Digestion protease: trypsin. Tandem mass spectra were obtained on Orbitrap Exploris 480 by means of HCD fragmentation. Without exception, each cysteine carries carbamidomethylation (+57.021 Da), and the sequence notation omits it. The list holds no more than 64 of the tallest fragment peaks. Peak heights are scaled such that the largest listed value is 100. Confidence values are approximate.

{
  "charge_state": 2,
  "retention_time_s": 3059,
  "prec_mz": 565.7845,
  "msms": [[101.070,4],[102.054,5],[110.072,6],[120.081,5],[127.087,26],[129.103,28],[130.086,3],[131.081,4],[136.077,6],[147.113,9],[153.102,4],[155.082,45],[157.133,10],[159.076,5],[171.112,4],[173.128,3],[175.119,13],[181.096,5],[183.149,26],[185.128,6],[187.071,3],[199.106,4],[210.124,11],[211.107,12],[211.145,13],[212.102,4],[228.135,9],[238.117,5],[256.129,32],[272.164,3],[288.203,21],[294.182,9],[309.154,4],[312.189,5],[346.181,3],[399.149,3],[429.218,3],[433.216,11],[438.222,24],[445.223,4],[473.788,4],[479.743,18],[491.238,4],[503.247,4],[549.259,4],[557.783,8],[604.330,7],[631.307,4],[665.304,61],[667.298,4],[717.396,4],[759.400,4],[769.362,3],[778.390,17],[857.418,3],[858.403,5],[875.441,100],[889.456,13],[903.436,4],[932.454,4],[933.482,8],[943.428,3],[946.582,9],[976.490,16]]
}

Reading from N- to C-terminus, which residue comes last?
Residue: arginine (R).

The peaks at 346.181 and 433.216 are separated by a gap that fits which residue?
Gap 87.035: serine (S), residue mass 87.032.

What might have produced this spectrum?
GPTPITMSGNR, almost certain

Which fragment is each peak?
875.441  y8
665.304  y6
155.082  b2
256.129  b3
127.087  a2
183.149  internal PI-CO
438.222  y8++
479.743  y9-H2O++
778.390  y7
976.490  y9
211.145  internal PI
175.119  y1
433.216  y4
228.135  a3
238.117  b3-H2O
181.096  internal PT-H2O
199.106  internal PT
171.112  internal PT-CO
346.181  y3
429.218  y8-H2O++